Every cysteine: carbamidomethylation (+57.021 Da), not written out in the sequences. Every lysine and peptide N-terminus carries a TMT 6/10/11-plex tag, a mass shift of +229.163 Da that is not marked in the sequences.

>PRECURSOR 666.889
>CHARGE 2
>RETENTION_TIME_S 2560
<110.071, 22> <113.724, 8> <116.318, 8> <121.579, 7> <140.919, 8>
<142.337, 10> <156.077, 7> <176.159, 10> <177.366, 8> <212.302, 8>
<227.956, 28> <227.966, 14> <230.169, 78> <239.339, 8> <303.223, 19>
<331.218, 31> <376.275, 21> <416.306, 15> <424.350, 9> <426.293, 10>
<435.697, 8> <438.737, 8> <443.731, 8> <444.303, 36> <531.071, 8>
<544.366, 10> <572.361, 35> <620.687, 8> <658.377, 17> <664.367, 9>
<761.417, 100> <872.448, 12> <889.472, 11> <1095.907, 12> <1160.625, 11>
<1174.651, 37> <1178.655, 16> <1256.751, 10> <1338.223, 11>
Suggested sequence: TIQPCQK (99%)
Formula: C52[13C]8H103N13[15N]2O16S; Theoretical neutral mass: 1331.7637 Da; Intensity explained: 58%; Backbone bonds with an ion: 5 of 6; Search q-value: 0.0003; Protein match: Heat shock 70 kDa protein cognate 5 (Hsc70-5, P29845); Location: 362-368; Taxon: Drosophila melanogaster; Residues whose order the peaks leave open: C5-Q6
Fragment matches:
| m/z | ion |
|---|---|
| 376.28 | y1 +K |
| 664.37 | y3 +CQ |
| 761.42 | y4 +P |
| 889.47 | y5 +Q |
| 331.22 | b1 +T |
| 444.30 | b2 +I |
| 572.36 | b3 +Q |
| 872.45 | y5-NH3 |
| 426.29 | b2-H2O |
| 303.22 | a1 |
| 416.31 | a2 |
| 544.37 | a3 |
| 658.38 | precursor-NH3²⁺ |
| 230.17 | cleaved tag |

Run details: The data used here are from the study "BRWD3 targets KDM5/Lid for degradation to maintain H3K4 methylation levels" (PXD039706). Material from Drosophila melanogaster was analysed. Sample details: material: embryos; time: 18-24 h after egg laying; extract: anti-HA immunoprecipitation; mixed conditions: BRWD3-HA IP and Oregon-R control IP, 3 replicates each. Proteolytic enzyme: trypsin. For these measurements the instrument was Orbitrap Fusion and fragmentation was done by HCD.